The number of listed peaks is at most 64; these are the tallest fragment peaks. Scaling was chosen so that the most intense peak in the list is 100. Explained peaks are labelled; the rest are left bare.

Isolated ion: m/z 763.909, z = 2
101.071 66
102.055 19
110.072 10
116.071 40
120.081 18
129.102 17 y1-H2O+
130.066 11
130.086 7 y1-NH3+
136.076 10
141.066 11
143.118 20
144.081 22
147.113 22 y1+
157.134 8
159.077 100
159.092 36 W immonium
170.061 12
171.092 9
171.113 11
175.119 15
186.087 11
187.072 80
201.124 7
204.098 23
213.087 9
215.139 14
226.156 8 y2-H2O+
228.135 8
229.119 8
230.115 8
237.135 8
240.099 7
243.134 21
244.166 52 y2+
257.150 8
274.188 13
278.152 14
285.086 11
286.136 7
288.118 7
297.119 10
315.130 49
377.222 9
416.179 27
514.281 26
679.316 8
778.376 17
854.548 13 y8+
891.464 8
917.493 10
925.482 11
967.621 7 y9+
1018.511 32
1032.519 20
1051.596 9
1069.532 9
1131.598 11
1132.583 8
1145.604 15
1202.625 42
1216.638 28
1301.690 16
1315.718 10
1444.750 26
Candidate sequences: {"WDDE(+14.02)LLDILGVPK": 0.25, "WDD(+14.02)ELLDILGVPK": 0.15}
The peaks do not settle the modification site.
Measured neutral mass: 1525.803 Da

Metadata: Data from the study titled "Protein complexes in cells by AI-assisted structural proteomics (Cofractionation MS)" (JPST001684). Species: Bacillus subtilis subsp. subtilis str. 168. Recorded for this sample: strain: 168. The proteins underwent trypsin digestion. Acquisition was done on Q Exactive.